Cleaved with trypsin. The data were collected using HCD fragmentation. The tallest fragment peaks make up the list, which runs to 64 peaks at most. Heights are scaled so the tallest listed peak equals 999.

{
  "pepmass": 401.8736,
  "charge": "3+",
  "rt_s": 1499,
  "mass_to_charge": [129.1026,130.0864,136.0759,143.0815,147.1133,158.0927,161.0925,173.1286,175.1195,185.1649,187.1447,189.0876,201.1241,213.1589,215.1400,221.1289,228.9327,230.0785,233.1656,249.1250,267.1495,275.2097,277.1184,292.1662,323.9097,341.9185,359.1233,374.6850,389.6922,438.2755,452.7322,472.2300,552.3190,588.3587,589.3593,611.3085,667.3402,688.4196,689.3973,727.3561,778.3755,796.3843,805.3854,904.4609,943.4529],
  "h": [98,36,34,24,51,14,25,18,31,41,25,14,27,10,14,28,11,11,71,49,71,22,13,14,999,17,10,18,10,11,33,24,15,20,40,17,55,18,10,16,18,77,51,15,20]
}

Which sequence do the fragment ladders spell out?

With a charge of 3+, the precursor at m/z 401.8736 amounts to 1202.599 Da as a neutral molecule.

y series, read from the C-terminus, beginning at water plus a proton (19.018):
y1 147.1133: +128.0955 = K
y2 275.2097: +128.0964 = K
y3 438.2755: +163.0658 = Y
y4 552.3190: +114.0435 = N
y5 667.3402: +115.0212 = D
y6 796.3843: +129.0441 = E
y7 943.4529: +147.0686 = F
From the final y ion to the full peptide (MH+): 260.15 = a gap that fits F + L/I (order open)

Putting the steps together: [260.15 Da]FEDNYKK. This is not a full sequence.

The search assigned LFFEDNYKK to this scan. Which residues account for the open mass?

260.15 = LF (calculated 260.152)
The whole peptide comes to 1202.597 Da, against 1202.599 measured.

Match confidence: near certain
Interpreted peaks:
y1-H2O+: 129.1026
y1-NH3+: 130.0864
imm(Y): 136.0759
y1+: 147.1133
a2+: 233.1656
y2+: 275.2097
y6-H2O++: 389.6922
y3+: 438.2755
y7++: 472.2300
y4+: 552.3190
y5+: 667.3402
y6-H2O+: 778.3755
y6+: 796.3843
y7+: 943.4529